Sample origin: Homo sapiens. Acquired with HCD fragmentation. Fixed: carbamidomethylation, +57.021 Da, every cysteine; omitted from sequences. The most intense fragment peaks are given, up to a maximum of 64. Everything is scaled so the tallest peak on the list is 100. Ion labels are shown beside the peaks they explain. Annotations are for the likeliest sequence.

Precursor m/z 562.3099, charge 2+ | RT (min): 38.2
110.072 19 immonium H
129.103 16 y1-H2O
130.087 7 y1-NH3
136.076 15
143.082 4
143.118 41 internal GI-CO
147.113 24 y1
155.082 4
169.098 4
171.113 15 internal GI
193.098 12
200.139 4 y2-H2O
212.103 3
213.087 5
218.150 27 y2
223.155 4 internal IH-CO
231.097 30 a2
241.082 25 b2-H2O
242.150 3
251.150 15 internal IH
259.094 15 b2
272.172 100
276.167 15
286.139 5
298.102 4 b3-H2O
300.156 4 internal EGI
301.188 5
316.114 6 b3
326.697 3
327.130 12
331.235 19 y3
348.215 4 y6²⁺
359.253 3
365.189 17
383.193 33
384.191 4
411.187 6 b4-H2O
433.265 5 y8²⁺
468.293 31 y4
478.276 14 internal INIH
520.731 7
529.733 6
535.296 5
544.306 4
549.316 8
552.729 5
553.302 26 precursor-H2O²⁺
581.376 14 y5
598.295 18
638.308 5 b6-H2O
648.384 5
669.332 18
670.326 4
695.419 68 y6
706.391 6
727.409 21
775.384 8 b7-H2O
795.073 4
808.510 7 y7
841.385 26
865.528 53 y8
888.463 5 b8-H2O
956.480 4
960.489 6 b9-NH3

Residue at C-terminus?
That is lysine (K).

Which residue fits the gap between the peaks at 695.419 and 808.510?
The gap is 113.091, which matches leucine or isoleucine (L/I), residue mass 113.084.

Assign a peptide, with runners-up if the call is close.
EEGINIHLAK
P(correct): 99%
Also possible: nothing close

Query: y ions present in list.
y1, y2, y3, y4, y5, y6, y7 and y8.

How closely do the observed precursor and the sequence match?
By calculation the m/z is 562.3089, which means an error of +1.7 ppm.

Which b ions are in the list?
b2 and b3.

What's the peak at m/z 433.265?
The peak at m/z 433.265 comes from y8²⁺, that is, the last 8 residues (GINIHLAK), charge 2+.